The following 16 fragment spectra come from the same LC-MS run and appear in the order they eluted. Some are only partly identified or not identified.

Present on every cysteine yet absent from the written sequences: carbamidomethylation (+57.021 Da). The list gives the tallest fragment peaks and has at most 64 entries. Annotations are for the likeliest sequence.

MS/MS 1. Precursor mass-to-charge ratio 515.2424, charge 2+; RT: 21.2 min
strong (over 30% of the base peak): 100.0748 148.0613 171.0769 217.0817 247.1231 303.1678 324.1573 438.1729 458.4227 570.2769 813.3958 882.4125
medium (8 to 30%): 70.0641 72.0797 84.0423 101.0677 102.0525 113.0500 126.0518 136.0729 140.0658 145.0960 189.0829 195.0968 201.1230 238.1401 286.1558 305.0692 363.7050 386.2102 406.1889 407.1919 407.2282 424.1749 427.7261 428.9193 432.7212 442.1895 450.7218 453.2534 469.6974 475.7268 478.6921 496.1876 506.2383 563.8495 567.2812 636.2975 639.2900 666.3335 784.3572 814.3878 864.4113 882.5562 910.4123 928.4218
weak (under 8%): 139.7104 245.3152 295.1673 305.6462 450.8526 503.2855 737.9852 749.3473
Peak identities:
* 148.0613 = y1
* 570.2769 = y5
* 813.3958 = y7
* 928.4218 = y8
* 217.0817 = b2
* 882.4125 = b8
* 910.4123 = y8-H2O
* 442.1895 = b4-H2O
* 636.2975 = b6-H2O
* 864.4113 = b8-H2O
* 506.2383 = parent-H2O 2+
* 324.1573 = internal-PPE
* 70.0641 = immonium P
* 72.0797 = immonium V
Sequence: TDDKPPEVE (secure)
Mods: none; Elemental formula: C43H68N10O19; Precursor mass error: +3.9 ppm; Bonds covered: 4 of 8; Residues whose order the peaks leave open: D3-K4, P5-V8

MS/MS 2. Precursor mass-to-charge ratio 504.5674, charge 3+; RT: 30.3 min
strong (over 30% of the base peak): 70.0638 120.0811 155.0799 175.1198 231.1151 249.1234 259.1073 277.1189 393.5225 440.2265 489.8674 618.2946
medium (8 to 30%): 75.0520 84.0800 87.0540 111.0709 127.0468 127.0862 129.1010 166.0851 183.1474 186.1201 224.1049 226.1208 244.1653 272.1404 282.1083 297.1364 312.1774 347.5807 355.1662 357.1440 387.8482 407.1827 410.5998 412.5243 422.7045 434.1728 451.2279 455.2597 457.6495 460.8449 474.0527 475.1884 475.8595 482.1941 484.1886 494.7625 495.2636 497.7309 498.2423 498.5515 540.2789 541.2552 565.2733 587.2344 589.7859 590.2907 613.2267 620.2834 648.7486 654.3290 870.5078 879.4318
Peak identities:
* 175.1198 = y1
* 312.1774 = y2
* 540.2789 = y4
* 654.3290 = y5
* 879.4318 = y7
* 440.2265 = y7 2+
* 497.7309 = y8 2+
* 541.2552 = y9 2+
* 589.7859 = y10 2+
* 393.5225 = y10 3+
* 618.2946 = y11 2+
* 277.1189 = b2
* 259.1073 = b2-H2O
* 249.1234 = a2
* 70.0638 = immonium P
* 87.0540 = immonium N
* 120.0811 = immonium F
* 590.2907 = y10 2+ 13C
Sequence: EFGPSDPQNVEHR (secure)
Mods: none; Elemental formula: C64H94N20O23; Precursor mass error: +0.2 ppm; Bonds covered: 9 of 12; Protein: Glycerol kinase (glpK, I3R4Z8); Organism: Haloferax mediterranei; Residues whose order the peaks leave open: E1-F2, P7-Q8, V10-E11

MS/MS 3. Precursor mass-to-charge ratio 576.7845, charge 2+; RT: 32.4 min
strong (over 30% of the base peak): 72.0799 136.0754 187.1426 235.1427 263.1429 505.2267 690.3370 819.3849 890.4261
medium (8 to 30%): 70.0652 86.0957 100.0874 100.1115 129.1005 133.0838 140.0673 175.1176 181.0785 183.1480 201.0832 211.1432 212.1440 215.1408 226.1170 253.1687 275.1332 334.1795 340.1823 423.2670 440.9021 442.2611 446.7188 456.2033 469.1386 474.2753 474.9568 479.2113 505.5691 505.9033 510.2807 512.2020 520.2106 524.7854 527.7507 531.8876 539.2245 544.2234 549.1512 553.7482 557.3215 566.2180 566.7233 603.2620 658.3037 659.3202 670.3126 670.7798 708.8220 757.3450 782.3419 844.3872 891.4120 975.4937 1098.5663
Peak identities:
* 175.1176 = y1
* 474.2753 = y4
* 690.3370 = y6
* 819.3849 = y7
* 890.4261 = y8
* 263.1429 = b2
* 334.1795 = b3
* 235.1427 = a2
* 72.0799 = immonium V
* 86.0957 = immonium L/I
* 136.0754 = immonium Y
Sequence: VYAEDTDALR (secure)
Mods: none; Elemental formula: C49H77N13O19; Precursor mass error: +7.4 ppm; Bonds covered: 5 of 9; Protein: ArsR family transcriptional regulator (lrp, I3R8G0); Organism: Haloferax mediterranei; Residues whose order the peaks leave open: V1-Y2, D5-T6, D7-L9

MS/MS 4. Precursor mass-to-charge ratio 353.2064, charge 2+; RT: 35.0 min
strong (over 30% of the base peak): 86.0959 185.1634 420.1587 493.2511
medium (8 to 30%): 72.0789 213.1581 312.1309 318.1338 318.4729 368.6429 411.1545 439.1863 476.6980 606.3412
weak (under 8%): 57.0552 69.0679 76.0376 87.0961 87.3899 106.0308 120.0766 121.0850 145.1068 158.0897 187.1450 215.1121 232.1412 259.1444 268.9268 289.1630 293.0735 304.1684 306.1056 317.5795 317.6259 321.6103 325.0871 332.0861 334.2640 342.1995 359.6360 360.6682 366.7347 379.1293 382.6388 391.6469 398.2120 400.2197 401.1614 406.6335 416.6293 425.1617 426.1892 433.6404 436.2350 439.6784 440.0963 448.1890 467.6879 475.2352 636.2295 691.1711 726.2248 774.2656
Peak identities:
* 232.1412 = y2
* 289.1630 = y3
* 436.2350 = y4
* 493.2511 = y5
* 606.3412 = y6
* 213.1581 = b2
* 158.0897 = y1-NH3
* 215.1121 = y2-NH3
* 185.1634 = a2
* 72.0789 = immonium V
* 86.0959 = immonium L/I
Sequence: VIGFGGR (secure)
Mods: none; Elemental formula: C32H52N10O8; Precursor mass error: +1.8 ppm; Bonds covered: 5 of 6; Protein: Malate dehydrogenase (mdhA, I3R8Y0); Organism: Haloferax mediterranei; Residues whose order the peaks leave open: G6-R7

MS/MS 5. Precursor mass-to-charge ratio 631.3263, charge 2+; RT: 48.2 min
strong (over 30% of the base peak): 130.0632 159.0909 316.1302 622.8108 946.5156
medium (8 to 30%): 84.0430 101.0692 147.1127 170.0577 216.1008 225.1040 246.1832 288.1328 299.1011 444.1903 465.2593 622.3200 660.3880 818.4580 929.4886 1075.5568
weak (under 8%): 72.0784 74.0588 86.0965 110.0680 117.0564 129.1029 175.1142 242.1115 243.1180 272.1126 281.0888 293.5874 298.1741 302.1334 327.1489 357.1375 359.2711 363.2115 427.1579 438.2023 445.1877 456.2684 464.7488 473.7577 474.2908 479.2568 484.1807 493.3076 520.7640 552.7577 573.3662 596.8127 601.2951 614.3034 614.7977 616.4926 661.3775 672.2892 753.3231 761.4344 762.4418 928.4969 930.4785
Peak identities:
* 147.1127 = y1
* 246.1832 = y2
* 359.2711 = y3
* 474.2908 = y4
* 573.3662 = y5
* 660.3880 = y6
* 761.4344 = y7
* 818.4580 = y8
* 946.5156 = y9
* 473.7577 = y9 2+
* 1075.5568 = y10
* 316.1302 = b2
* 444.1903 = b3
* 129.1029 = y1-H2O
* 928.4969 = y9-H2O
* 929.4886 = y9-NH3
* 465.2593 = y9-NH3 2+
* 427.1579 = b3-NH3
* 484.1807 = b4-NH3
* 288.1328 = a2
* 622.3200 = parent-H2O 2+
* 622.8108 = parent-NH3 2+
* 302.1334 = internal-SVD
* 72.0784 = immonium V
* 74.0588 = immonium T
* 84.0430 = immonium E-H2O
* 86.0965 = immonium L/I
* 101.0692 = immonium Q
* 159.0909 = immonium W
Sequence: WEQGTSVDIVK (secure)
Mods: none; Elemental formula: C56H88N14O19; Precursor mass error: +2.4 ppm; Bonds covered: 10 of 10; Protein: ABC transporter substrate-binding protein (dppA, I3R0P6); Organism: Haloferax mediterranei; Residues whose order the peaks leave open: none

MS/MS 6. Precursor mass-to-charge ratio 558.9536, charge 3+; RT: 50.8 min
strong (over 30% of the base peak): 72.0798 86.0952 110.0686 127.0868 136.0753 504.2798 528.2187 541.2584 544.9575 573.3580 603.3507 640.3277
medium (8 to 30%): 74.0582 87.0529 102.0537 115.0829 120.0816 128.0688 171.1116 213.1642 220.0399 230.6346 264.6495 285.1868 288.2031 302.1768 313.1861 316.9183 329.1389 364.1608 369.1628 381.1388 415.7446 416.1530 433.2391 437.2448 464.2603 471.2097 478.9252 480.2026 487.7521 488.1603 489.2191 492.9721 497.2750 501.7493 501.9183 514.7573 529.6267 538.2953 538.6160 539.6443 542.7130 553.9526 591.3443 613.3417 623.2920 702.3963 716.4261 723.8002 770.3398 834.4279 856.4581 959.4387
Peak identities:
* 433.2391 = y4
* 504.2798 = y5
* 603.3507 = y6
* 302.1768 = y6 2+
* 716.4261 = y7
* 415.7446 = y8 2+
* 313.1861 = b4
* 959.4387 = b10
* 770.3398 = b8-H2O
* 72.0798 = immonium V
* 86.0952 = immonium L/I
Sequence: AGAICTVDGNLVAGTQK (probable)
Mods: only the fixed ones; Elemental formula: C69H119N21O25S; Precursor mass error: -1.0 ppm; Bonds covered: 6 of 16; Protein: Nucleoside phosphorylase (udp, I3R7U7); Organism: Haloferax mediterranei; Residues whose order the peaks leave open: A1-I4, C5-G9, G14-K17

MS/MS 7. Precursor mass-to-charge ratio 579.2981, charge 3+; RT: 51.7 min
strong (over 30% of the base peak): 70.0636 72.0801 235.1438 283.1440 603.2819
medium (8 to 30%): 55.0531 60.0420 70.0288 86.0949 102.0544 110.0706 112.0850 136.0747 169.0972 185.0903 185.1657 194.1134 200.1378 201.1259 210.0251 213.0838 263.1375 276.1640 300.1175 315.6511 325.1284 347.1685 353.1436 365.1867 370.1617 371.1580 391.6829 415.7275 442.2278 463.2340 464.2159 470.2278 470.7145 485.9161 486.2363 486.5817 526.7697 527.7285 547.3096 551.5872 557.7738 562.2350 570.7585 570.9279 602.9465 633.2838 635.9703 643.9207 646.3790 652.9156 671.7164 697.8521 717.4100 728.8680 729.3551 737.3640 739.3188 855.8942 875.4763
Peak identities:
* 547.3096 = y5
* 646.3790 = y6
* 717.4100 = y7
* 875.4763 = y9
* 737.3640 = y15 2+
* 263.1375 = b2
* 633.2838 = b6
* 728.8680 = y15-NH3 2+
* 235.1438 = a2
* 300.1175 = internal-PDS
* 70.0636 = immonium P
* 72.0801 = immonium V
* 102.0544 = immonium E
* 136.0747 = immonium Y
Sequence: YVPDSAVEGTAVVTAEK (probable)
Mods: none; Elemental formula: C76H122N18O28; Precursor mass error: +2.8 ppm; Bonds covered: 6 of 16; Protein: Signal peptidase (sec11, I3R0I7); Organism: Haloferax mediterranei; Residues whose order the peaks leave open: Y1-V2, P3-A6, V7-E8, G9-T10, V13-K17

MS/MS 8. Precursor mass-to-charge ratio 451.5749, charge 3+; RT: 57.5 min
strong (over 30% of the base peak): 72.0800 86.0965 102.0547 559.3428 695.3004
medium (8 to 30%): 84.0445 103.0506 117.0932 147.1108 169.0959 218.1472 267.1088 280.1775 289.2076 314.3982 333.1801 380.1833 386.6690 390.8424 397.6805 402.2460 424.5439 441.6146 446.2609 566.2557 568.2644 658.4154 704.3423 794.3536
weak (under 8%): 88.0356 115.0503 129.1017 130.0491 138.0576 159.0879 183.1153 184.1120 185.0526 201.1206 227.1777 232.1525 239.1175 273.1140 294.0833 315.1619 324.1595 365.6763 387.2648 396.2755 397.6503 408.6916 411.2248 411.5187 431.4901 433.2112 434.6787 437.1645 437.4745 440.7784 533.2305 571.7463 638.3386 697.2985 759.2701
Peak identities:
* 147.1108 = y1
* 218.1472 = y2
* 333.1801 = y3
* 446.2609 = y4
* 559.3428 = y5
* 280.1775 = y5 2+
* 658.4154 = y6
* 267.1088 = b2
* 566.2557 = b5
* 695.3004 = b6
* 794.3536 = b7
* 397.6805 = b7 2+
* 129.1017 = y1-H2O
* 201.1206 = y2-NH3
* 315.1619 = y3-H2O
* 433.2112 = b4-H2O
* 239.1175 = a2
* 72.0800 = immonium V
* 84.0445 = immonium E-H2O
* 86.0965 = immonium L/I
* 102.0547 = immonium E
Sequence: HELADEVLLDAK (secure)
Mods: none; Elemental formula: C59H97N15O21; Precursor mass error: +3.3 ppm; Bonds covered: 8 of 11; Protein: Alanine dehydrogenase (ocd1, I3R1P5); Organism: Haloferax mediterranei; Residues whose order the peaks leave open: H1-E2, L3-D5

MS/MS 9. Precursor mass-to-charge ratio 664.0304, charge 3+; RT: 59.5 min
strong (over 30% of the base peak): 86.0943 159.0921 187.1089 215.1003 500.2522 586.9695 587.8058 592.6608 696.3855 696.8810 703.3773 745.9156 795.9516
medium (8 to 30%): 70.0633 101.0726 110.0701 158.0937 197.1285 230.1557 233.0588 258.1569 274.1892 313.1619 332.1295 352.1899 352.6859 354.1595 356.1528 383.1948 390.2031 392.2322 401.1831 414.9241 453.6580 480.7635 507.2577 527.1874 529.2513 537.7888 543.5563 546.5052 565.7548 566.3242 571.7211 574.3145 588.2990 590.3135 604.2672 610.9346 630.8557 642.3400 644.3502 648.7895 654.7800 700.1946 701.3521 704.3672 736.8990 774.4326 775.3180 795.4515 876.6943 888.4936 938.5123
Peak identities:
* 507.2577 = y5
* 703.3773 = y7
* 352.1899 = y7 2+
* 696.3855 = y13 2+
* 745.9156 = y14 2+
* 795.4515 = y15 2+
* 888.4936 = y16 2+
* 592.6608 = y16 3+
* 215.1003 = b2
* 401.1831 = b3
* 500.2522 = b4
* 587.8058 = b10 2+
* 644.3502 = b11 2+
* 158.0937 = y1-NH3
* 258.1569 = y2-H2O
* 588.2990 = y6-H2O
* 736.8990 = y14-H2O 2+
* 187.1089 = a2
* 197.1285 = internal-PV
* 70.0633 = immonium P
* 86.0943 = immonium L/I
* 101.0726 = immonium Q
* 110.0701 = immonium H
* 159.0921 = immonium W
* 696.8810 = y13 2+ 13C
* 795.9516 = y15 2+ 13C
Sequence: DVWVVGRPQHLPVGSSTR (probable)
Mods: none; Elemental formula: C88H140N28O25; Precursor mass error: +7.5 ppm; Bonds covered: 7 of 17; Protein: Alpha/beta hydrolase (hydD, I3R523); Organism: Haloferax mediterranei; Residues whose order the peaks leave open: D1-V2, G6-H10, P12-V13, G14-R18

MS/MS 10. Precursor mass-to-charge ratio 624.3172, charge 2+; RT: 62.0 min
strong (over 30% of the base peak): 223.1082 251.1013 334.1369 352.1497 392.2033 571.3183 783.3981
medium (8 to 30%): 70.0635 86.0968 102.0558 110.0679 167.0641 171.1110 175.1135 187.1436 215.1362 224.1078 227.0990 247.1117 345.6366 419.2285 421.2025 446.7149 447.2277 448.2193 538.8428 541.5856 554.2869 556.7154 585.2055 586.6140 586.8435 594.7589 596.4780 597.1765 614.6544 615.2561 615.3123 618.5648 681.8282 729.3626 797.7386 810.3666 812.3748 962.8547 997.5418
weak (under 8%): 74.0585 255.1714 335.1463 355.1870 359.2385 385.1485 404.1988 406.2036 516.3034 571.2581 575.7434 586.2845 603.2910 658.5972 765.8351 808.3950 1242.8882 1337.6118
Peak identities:
* 359.2385 = y3
* 571.3183 = y5
* 783.3981 = y7
* 392.2033 = y7 2+
* 251.1013 = b2
* 352.1497 = b3
* 554.2869 = y5-NH3
* 334.1369 = b3-H2O
* 447.2277 = b4-H2O
* 223.1082 = a2
* 615.3123 = parent-H2O 2+
* 70.0635 = immonium P
* 74.0585 = immonium T
* 86.0968 = immonium L/I
Sequence: SYTLPDPDALR (secure)
Mods: none; Elemental formula: C55H86N14O19; Precursor mass error: +0.4 ppm; Bonds covered: 5 of 10; Protein: DUF7982 domain-containing protein (HFX_2228, I3R6Q7); Organism: Haloferax mediterranei; Residues whose order the peaks leave open: S1-Y2, P5-D6, P7-D8, A9-R11

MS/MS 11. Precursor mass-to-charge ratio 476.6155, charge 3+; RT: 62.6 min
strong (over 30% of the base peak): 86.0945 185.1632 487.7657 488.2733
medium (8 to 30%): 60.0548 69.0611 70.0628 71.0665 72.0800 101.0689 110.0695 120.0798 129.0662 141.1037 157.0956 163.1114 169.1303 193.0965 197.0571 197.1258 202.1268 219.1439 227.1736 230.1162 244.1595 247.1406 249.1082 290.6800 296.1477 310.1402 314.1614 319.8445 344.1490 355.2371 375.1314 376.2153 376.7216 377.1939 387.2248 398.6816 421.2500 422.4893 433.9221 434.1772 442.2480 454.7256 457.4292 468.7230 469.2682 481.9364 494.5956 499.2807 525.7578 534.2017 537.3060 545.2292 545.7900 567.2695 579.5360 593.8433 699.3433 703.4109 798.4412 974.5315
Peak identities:
* 703.4109 = y6
* 974.5315 = y9
* 487.7657 = y9 2+
* 537.3060 = y10 2+
* 593.8433 = y11 2+
* 129.0662 = b2
* 355.2371 = b4
* 101.0689 = a2
* 70.0628 = immonium P
* 72.0800 = immonium V
* 86.0945 = immonium L/I
Sequence: GALLVPSSSMLKPK (probable)
Mods: none; Elemental formula: C64H114N16O18S; Precursor mass error: +2.0 ppm; Bonds covered: 5 of 13; Protein: AMP-dependent synthetase (acs, I3R3Z5); Organism: Haloferax mediterranei; Residues whose order the peaks leave open: G1-A2, P6-S8, S9-K14

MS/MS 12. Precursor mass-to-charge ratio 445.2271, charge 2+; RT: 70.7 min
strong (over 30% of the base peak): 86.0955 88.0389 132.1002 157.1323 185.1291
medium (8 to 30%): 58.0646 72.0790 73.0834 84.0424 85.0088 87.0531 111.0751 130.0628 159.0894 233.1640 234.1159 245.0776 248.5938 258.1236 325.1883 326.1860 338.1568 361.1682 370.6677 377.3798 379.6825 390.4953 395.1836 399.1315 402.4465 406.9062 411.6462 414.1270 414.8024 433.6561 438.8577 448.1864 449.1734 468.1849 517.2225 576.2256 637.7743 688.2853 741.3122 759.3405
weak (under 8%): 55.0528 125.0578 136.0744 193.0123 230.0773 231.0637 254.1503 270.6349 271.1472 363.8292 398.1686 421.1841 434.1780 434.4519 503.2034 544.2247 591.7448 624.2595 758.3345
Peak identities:
* 132.1002 = y1
* 361.1682 = y3
* 185.1291 = b2
* 758.3345 = b7
* 688.2853 = y6-NH3
* 254.1503 = b3-H2O
* 325.1883 = b4-H2O
* 741.3122 = b7-NH3
* 157.1323 = a2
* 86.0955 = immonium L/I
* 88.0389 = immonium D
* 159.0894 = immonium W
Sequence: ALSAWNDL (probable)
Mods: none; Elemental formula: C40H60N10O13; Precursor mass error: +6.2 ppm; Bonds covered: 3 of 7; Protein: NAD(P)/FAD-dependent oxidoreductase (ndh, I3R533); Organism: Haloferax mediterranei; Residues whose order the peaks leave open: A1-L2, S3-W5, N6-D7

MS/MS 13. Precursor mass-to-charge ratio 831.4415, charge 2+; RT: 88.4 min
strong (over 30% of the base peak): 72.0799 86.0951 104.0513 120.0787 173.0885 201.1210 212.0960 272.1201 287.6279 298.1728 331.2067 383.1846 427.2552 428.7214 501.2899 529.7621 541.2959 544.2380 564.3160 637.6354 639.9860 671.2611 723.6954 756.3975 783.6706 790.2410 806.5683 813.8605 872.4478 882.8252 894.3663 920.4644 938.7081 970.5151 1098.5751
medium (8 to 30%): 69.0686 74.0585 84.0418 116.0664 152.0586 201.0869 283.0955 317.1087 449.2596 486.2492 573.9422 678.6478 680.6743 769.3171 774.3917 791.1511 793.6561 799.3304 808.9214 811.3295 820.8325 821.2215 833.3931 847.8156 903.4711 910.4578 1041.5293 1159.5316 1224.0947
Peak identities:
* 331.2067 = y3
* 1098.5751 = y10
* 427.2552 = b4
* 564.3160 = b5
* 544.2380 = y5-NH3
* 756.3975 = y7-NH3
* 72.0799 = immonium V
* 86.0951 = immonium L/I
Sequence: VDVLHPLDLVDDVGR (uncertain)

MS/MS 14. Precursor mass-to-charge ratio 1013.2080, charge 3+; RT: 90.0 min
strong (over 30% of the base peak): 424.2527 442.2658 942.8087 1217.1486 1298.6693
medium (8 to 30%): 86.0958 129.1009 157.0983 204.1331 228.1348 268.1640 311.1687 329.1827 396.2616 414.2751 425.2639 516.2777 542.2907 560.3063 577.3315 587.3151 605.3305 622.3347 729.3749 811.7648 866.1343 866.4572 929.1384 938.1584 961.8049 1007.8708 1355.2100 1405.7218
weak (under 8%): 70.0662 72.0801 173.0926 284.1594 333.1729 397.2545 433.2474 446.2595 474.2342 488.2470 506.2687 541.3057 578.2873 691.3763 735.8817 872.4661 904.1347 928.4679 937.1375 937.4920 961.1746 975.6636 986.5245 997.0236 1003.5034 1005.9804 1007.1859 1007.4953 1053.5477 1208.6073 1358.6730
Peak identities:
* 204.1331 = y2
* 333.1729 = y3
* 446.2595 = y4
* 729.3749 = y7
* 986.5245 = y9
* 622.3347 = y12 2+
* 1358.6730 = y13
* 997.0236 = y19 2+
* 1217.1486 = y23 2+
* 1298.6693 = y24 2+
* 1355.2100 = y25 2+
* 1405.7218 = y26 2+
* 937.4920 = y26 3+
* 961.1746 = y27 3+
* 157.0983 = b2
* 228.1348 = b3
* 329.1827 = b4
* 442.2658 = b5
* 605.3305 = b6
* 311.1687 = b4-H2O
* 424.2527 = b5-H2O
* 587.3151 = b6-H2O
* 129.1009 = a2
* 577.3315 = a6
* 1007.1859 = parent-H2O 3+
* 173.0926 = internal-AT
* 578.2873 = internal-PETIH
* 691.3763 = internal-PETIHI
* 70.0662 = immonium P
* 72.0801 = immonium V
* 86.0958 = immonium L/I
Sequence: GVATLYPETIHIVTLADTGVEKPADLEGK (probable)
Mods: none; Elemental formula: C136H221N33O45; Precursor mass error: +0.1 ppm; Bonds covered: 13 of 28; Protein: C4-dicarboxylate ABC transporter substrate-binding protein (imp, I3R8S8); Organism: Haloferax mediterranei; Residues whose order the peaks leave open: G1-V2, P7-I10, H11-A16, T18-V20, E21-K22, P23-D25, G28-K29

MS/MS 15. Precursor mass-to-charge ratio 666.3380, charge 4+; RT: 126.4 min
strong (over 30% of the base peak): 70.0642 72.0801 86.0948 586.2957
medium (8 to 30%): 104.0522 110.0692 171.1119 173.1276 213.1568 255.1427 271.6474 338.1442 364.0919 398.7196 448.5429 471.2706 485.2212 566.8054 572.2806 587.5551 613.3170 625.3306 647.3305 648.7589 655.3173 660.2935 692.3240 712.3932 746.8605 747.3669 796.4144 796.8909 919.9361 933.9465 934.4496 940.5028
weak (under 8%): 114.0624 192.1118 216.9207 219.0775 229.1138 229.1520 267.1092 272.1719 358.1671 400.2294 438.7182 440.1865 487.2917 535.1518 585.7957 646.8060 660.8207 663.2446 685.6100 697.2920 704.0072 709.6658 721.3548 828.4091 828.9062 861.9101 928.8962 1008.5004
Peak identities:
* 272.1719 = y2
* 400.2294 = y3
* 471.2706 = y4
* 586.2957 = y5
* 398.7196 = y7 2+
* 1008.5004 = y9
* 746.8605 = y13 2+
* 861.9101 = y15 2+
* 613.3170 = b6
* 712.3932 = b7
* 940.5028 = b9
* 933.9465 = b17 2+
* 255.1427 = y2-NH3
* 171.1119 = a2
* 267.1092 = internal-EH
* 338.1442 = internal-AEH
* 70.0642 = immonium P
* 72.0801 = immonium V
* 86.0948 = immonium L/I
* 104.0522 = immonium M
* 110.0692 = immonium H
* 747.3669 = y13 2+ 13C
* 934.4496 = b17 2+ 13C
Sequence: TPLSDVVLDMVAEHFPDPLDAQPR (probable)
Mods: none; Elemental formula: C118H184N30O38S; Precursor mass error: +4.5 ppm; Bonds covered: 10 of 23; Protein: Elongation factor 2 (tef2, I3R1H0); Organism: Haloferax mediterranei; Residues whose order the peaks leave open: T1-V6, L8-D9, M10-V11, A12-F15, P16-D17, P18-L19, P23-R24

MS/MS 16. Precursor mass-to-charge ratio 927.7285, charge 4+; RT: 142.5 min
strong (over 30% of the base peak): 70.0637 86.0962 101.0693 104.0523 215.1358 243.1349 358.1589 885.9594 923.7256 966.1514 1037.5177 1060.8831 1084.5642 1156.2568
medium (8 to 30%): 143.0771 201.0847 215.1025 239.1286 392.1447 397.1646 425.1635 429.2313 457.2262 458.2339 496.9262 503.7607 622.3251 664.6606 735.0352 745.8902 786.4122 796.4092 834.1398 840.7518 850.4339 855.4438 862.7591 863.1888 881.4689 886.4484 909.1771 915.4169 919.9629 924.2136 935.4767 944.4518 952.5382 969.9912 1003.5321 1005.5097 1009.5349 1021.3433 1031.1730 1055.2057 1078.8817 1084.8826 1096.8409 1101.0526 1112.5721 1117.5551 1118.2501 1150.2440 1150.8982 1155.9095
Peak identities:
* 952.5382 = y8
* 1009.5349 = y9
* 919.9629 = y17 2+
* 840.7518 = y24 3+
* 886.4484 = y25 3+
* 1003.5321 = y28 3+
* 1060.8831 = y30 3+
* 1084.5642 = y31 3+
* 1155.9095 = y33 3+
* 243.1349 = b2
* 358.1589 = b3
* 457.2262 = b4
* 429.2313 = b12 3+
* 850.4339 = b16 2+
* 885.9594 = b17 2+
* 935.4767 = b18 2+
* 1101.0526 = b21 2+
* 862.7591 = b25 3+
* 745.8902 = y14-NH3 2+
* 215.1358 = a2
* 215.1025 = internal-DV
* 70.0637 = immonium P
* 86.0962 = immonium L/I
* 104.0523 = immonium M
Sequence: LEDVAATIHTHPTLAEAVMEAAENALGQAIHTLNR (probable)
Mods: none; Elemental formula: C159H259N47O53S; Precursor mass error: +3.0 ppm; Bonds covered: 15 of 34; Protein: Dihydrolipoyl dehydrogenase (pdhD, I3R8Q9); Organism: Haloferax mediterranei; Residues whose order the peaks leave open: L1-E2, A6-T7, I8-T10, T13-E16, M19-A21, A22-A25, Q28-R35

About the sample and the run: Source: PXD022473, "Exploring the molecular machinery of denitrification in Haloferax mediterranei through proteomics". The biological source of the sample is Haloferax mediterranei ATCC 33500. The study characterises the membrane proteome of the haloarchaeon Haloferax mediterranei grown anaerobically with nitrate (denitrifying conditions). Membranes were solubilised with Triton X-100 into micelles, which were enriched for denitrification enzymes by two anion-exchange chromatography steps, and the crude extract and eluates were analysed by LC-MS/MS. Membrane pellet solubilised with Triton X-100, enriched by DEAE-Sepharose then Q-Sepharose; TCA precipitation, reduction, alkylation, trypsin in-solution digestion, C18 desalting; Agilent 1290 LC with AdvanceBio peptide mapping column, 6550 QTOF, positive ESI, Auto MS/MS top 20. The sample: strain: R-4 (ATCC 33500); material: membrane fraction (detergent micelles); genotype: wild type; treatment: anaerobic with 50 mM nitrate (denitrifying); time: 6 days anaerobic incubation; medium: 20% salt water with 0.5% yeast extract; extract: Triton X-100 solubilised membrane proteins; method: reversed-phase peptide LC, positive ESI QTOF, Auto MS/MS. Peptides were generated by digestion with trypsin. MS/MS fragmentation: CID.